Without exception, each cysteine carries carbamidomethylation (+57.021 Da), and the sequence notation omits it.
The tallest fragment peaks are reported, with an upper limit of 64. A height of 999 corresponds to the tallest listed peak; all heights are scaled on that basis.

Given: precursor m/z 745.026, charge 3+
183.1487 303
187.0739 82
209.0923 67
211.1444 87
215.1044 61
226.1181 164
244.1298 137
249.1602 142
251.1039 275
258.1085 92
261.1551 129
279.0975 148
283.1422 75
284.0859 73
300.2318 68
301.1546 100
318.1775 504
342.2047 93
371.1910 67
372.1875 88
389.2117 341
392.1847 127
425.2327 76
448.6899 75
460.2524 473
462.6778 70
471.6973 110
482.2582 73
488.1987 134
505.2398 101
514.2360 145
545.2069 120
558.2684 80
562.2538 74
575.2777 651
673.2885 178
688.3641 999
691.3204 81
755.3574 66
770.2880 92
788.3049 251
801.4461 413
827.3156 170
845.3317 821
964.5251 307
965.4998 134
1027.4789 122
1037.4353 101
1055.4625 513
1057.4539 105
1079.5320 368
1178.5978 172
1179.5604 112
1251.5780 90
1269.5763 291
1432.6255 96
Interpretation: KDDEGQDGPIVDYILDAAGNK
Match confidence: high
Modifications: none; Molecular formula: C95H149N25O37; Calculated mass: 2232.0546 Da; Matched intensity: 80%; Backbone bonds with an ion: 16 of 20; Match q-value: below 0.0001; Protein's organism: Streptococcus pneumoniae; Measured neutral mass: 2232.056 Da
Fragment annotation:
183.1487 303 internal-PI-CO
187.0739 82 ?
209.0923 67 ?
211.1444 87 internal-PI
215.1044 61 internal-VD
226.1181 164 b2-H2O
244.1298 137 b2
249.1602 142 ?
251.1039 275 internal-DY-CO
258.1085 92 internal-DAA
261.1551 129 y2
279.0975 148 internal-DY
283.1422 75 ?
284.0859 73 ?
300.2318 68 ?
301.1546 100 y3-NH3
318.1775 504 y3
342.2047 93 internal-ILD
371.1910 67 internal-LDAA
372.1875 88 y4-NH3
389.2117 341 y4
392.1847 127 internal-DYI
425.2327 76 ?
448.6899 75 ?
460.2524 473 y5
462.6778 70 ?
471.6973 110 b9^2
482.2582 73 ?
488.1987 134 b4
505.2398 101 ?
514.2360 145 ?
545.2069 120 ?
558.2684 80 ?
562.2538 74 ?
575.2777 651 y6
673.2885 178 b6
688.3641 999 y7
691.3204 81 ?
755.3574 66 ?
770.2880 92 b7-H2O
788.3049 251 b7
801.4461 413 y8
827.3156 170 b8-H2O
845.3317 821 b8
964.5251 307 y9
965.4998 134 ?
1027.4789 122 ?
1037.4353 101 ?
1055.4625 513 b10
1057.4539 105 ?
1079.5320 368 y10
1178.5978 172 y11
1179.5604 112 ?
1251.5780 90 ?
1269.5763 291 b12
1432.6255 96 b13

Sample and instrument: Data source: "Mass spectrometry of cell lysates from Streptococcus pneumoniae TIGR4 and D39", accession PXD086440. The study's record names Streptococcus pneumoniae TIGR4 and Streptococcus pneumoniae D39. Digestion of the proteins employed trypsin. Acquired on Q Exactive HF.